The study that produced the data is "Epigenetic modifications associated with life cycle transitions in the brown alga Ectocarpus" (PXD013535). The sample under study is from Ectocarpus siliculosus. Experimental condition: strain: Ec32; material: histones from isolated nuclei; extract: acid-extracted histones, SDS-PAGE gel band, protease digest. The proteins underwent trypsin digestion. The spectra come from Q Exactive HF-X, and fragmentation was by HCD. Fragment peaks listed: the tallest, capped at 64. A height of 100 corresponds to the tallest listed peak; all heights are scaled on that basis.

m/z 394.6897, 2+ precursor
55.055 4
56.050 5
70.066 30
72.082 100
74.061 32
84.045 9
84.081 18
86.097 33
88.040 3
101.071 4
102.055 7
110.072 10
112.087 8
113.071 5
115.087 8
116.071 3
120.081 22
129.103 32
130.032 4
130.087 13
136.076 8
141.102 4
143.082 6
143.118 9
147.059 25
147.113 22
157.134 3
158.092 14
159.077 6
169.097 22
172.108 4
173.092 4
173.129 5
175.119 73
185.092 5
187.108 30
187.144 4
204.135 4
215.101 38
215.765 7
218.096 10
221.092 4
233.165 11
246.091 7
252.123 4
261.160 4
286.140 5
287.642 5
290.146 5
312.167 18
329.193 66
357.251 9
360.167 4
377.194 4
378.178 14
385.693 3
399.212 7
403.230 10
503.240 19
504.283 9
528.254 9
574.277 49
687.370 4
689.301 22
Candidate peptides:
* VDAC(pam)PGR, probable, 90%
PTMs: propionamide on C4
Formula: C31H53N11O11S
Calculated monoisotopic mass: 787.3647 Da
Precursor mass error: +0.2 ppm
Explained intensity: 53%
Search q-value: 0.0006
Source protein: cytochrome-c oxidase (cox2, A0A5K1KEN7)
Location: 1227-1233
Precursor neutral mass: 787.365 Da
Fragment annotation:
immonium P 70.066
immonium V 72.082
immonium D 88.040
immonium R-NH3 112.087
y1-NH3 158.092
y1 175.119
a2 187.108
b2 215.101
internal AC(pam)-CO 218.096
internal AC(pam) 246.091
y4++ 252.123
b3 286.140
y5++ 287.642
y3-NH3 312.167
y3 329.193
y4 503.240
y5 574.277
y6 689.301